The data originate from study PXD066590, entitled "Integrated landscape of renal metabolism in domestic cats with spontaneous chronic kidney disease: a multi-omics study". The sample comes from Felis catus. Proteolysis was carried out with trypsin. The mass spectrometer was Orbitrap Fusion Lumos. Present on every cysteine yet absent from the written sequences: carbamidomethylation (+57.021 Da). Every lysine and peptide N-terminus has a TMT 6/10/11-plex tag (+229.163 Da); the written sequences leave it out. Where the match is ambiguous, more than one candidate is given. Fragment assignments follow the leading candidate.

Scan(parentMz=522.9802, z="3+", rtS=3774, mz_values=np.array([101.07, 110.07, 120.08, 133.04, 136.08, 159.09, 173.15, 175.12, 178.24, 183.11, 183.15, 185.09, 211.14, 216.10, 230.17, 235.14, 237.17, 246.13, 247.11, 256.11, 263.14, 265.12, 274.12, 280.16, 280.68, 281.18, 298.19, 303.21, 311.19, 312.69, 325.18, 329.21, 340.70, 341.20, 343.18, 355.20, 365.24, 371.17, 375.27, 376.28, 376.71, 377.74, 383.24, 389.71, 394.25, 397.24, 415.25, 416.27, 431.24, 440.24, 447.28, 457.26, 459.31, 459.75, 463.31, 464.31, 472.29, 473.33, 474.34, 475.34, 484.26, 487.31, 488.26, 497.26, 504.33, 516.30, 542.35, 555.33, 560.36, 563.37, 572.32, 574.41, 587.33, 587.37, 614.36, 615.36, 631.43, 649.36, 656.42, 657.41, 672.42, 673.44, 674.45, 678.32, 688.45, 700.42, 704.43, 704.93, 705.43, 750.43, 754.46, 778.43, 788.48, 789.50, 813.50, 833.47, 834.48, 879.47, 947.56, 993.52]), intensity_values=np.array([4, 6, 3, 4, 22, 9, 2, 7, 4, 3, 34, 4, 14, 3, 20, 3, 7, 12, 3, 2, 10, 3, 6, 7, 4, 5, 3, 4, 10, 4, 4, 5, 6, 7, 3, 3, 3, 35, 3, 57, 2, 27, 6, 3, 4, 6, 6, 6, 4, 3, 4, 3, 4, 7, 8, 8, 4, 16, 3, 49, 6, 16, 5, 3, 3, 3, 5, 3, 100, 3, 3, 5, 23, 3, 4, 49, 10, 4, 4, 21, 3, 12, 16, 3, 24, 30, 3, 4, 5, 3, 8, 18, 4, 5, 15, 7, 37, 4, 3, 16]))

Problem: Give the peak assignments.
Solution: 376.28 (y1 +K) | 475.34 (y2 +V) | 574.41 (y3 +V) | 631.43 (y4 +G) | 688.45 (y5 +G) | 789.50 (y6 +T) | 416.27 (b2 +SV) | 487.31 (b3 +A) | 615.36 (b4 +Q) | 778.43 (b5 +Y) | 879.47 (b6 +T) | 993.52 (b8 +GG) | 459.31 (a3) | 587.37 (a4) | 750.43 (a5) | 216.10 (internal-TGG) | 101.07 (Q immonium) | 136.08 (Y immonium) | 230.17 (intact tag)

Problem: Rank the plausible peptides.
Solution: SVAQYTGGVVK
Est. probability: 99%
Competing matches: n/a
Probably mixed in: QTGAILPPSPK (3+, m/z 522.99): 473.33 (y2) | 516.30 (b3) | 560.36 (y3) | 587.33 (b4) | 657.41 (y4) | 700.42 (b5) | 754.46 (y5) | 813.50 (b6)